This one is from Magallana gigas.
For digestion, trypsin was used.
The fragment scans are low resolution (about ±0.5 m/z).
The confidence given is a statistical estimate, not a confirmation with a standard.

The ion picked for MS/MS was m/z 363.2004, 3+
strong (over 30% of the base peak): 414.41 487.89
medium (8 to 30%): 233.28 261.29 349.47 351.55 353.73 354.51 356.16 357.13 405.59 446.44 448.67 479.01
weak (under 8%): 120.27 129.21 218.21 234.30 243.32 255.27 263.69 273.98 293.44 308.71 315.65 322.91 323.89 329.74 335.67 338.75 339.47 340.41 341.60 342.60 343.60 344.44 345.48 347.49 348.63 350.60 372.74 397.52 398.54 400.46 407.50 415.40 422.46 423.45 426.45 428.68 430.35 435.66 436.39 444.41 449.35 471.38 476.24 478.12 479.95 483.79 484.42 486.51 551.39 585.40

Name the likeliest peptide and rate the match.
* LFNQVHTTK (very high)

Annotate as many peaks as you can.
349.47 [y3], 414.41 [y7^2+], 487.89 [y8^2+], 261.29 [b2], 405.59 [y7-H2O^2+], 479.01 [y8-H2O^2+], 233.28 [a2], 120.27 [imm. F]

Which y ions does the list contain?
y3, y7 and y8.